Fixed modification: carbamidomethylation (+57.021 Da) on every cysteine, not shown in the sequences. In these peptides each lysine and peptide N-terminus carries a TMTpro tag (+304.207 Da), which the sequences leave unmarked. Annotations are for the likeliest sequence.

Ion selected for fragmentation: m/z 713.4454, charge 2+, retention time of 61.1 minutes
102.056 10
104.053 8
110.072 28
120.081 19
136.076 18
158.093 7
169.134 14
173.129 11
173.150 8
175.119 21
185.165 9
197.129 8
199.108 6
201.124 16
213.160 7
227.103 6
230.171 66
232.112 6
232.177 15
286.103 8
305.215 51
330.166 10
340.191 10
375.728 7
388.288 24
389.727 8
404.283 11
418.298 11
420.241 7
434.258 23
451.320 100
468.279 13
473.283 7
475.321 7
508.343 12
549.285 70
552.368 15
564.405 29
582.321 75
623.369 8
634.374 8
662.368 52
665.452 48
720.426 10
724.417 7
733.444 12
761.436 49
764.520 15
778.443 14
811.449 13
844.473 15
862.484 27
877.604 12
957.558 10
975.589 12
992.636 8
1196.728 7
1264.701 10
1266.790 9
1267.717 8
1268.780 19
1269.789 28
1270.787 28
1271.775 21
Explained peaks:
ion	m/z
y1	451.320
y2	564.405
y3	665.452
y4	764.520
y5	877.604
y6	992.636
b1	434.258
b2	549.285
b3	662.368
b4	761.436
b5	862.484
b5-H2O	844.473
b6-H2O	957.558
a3	634.374
a4	733.444
immonium E	102.056
tag ion	305.215
What it could be:
1. EDLVTLK: 0.99
Precursor error: +1.9 ppm
Cleavages seen: 6 of 6
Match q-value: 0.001
Precursor neutral mass: 1424.876 Da
Stretches of unproven order: none

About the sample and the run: The biological source of the sample is Arabidopsis thaliana. Cleavage enzyme: trypsin. For these measurements the instrument was Q Exactive HF and fragmentation was done by HCD.